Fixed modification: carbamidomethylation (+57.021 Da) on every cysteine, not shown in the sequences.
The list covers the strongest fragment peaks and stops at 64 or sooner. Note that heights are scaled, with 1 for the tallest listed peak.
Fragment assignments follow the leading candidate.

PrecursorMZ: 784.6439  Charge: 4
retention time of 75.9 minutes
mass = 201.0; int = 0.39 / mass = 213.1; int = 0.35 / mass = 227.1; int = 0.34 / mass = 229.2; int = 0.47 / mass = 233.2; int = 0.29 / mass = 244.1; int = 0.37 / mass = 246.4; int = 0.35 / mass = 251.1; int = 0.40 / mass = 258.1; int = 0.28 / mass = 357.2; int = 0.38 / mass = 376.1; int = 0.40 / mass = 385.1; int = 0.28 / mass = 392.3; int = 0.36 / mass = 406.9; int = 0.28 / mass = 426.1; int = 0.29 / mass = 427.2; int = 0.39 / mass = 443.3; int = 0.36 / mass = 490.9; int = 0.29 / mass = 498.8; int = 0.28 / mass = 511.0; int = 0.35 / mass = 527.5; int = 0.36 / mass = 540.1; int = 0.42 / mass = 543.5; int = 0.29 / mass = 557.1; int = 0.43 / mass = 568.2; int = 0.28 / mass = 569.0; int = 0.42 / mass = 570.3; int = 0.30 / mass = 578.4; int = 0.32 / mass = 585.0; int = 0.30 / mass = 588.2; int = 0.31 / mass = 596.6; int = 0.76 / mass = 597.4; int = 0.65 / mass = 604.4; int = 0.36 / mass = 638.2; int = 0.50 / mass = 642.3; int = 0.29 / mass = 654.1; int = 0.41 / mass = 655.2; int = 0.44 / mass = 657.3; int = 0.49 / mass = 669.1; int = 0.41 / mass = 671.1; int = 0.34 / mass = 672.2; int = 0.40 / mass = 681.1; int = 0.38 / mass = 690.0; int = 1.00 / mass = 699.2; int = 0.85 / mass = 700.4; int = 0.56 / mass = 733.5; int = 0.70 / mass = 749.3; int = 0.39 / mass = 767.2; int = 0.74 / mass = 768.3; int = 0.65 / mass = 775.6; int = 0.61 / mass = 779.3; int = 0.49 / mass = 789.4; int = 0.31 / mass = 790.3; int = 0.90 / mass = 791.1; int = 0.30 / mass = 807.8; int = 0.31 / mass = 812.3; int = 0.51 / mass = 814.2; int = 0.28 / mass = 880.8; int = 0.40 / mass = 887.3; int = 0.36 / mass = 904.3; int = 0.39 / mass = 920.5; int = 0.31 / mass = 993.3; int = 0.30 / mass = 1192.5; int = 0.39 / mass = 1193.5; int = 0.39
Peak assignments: {"642.3": "y5", "699.2": "y6", "812.3": "y7", "406.9": "y7^2", "568.2": "y10^2", "1192.5": "y11", "733.5": "y13^2", "790.3": "y14^2", "376.1": "b3", "604.4": "b5", "904.3": "b8", "779.3": "b13^2", "233.2": "a2"}
First choice: IFDIDGNEYIDYVLSWGPLILGHTNDR
Confidence in the match: 99%
PTMs: none
Theoretical neutral mass: 3134.5349 Da
Mass error: +3.7 ppm
Matched intensity: 23%
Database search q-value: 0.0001
From protein: Glutamate-1-semialdehyde 2,1-aminomutase (hemL, P30949)
Protein's organism: Bacillus subtilis
Neutral mass: 3134.546 Da

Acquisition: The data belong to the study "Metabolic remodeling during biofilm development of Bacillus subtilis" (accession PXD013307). The sample is from Bacillus subtilis subsp. subtilis NCIB 3610 = ATCC 6051 = DSM 10. The digesting enzyme was trypsin. Fragmentation by HCD. Fragment tolerance: 0.5 m/z.